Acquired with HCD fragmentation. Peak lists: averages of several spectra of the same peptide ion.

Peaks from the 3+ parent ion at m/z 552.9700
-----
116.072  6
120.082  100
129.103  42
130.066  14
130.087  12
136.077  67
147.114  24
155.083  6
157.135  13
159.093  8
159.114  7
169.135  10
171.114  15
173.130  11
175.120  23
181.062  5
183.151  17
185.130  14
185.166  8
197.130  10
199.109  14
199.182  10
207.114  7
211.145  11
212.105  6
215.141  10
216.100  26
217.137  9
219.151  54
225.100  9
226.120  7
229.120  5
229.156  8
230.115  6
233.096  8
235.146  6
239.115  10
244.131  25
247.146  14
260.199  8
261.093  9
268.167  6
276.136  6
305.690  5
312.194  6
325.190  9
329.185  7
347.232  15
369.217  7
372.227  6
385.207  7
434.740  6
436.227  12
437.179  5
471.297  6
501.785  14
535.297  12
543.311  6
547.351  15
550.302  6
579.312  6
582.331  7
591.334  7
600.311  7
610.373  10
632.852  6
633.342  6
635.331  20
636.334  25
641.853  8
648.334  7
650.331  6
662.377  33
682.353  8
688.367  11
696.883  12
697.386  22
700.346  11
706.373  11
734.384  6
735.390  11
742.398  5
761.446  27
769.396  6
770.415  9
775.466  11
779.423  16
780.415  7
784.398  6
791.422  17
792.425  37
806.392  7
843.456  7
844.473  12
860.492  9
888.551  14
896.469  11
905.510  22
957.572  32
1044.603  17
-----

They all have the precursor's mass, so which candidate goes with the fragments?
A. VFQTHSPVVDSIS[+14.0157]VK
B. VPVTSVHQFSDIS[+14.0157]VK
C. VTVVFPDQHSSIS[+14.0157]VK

Best fit: A
Per candidate, the matched b and y ions number 14 for A, 6 for B and 5 for C.

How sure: 0.99
Assignments: immonium F = 120.082, y1-H2O = 129.103, y1-NH3 = 130.087, y1 = 147.114, a2 = 219.151, y2-NH3 = 229.156, b2 = 247.146, y3 = 347.232, y5 = 547.351, y11-H2O^2+ = 582.331, y11^2+ = 591.334, y12-H2O^2+ = 632.852, y12-NH3^2+ = 633.342, y12^2+ = 641.853, y6 = 662.377, y13-H2O^2+ = 696.883, b6 = 700.346, b13^2+ = 706.373, y7 = 761.446, y14-H2O^2+ = 770.415, y14^2+ = 779.423, b8 = 896.469, y9 = 957.572, y10 = 1044.603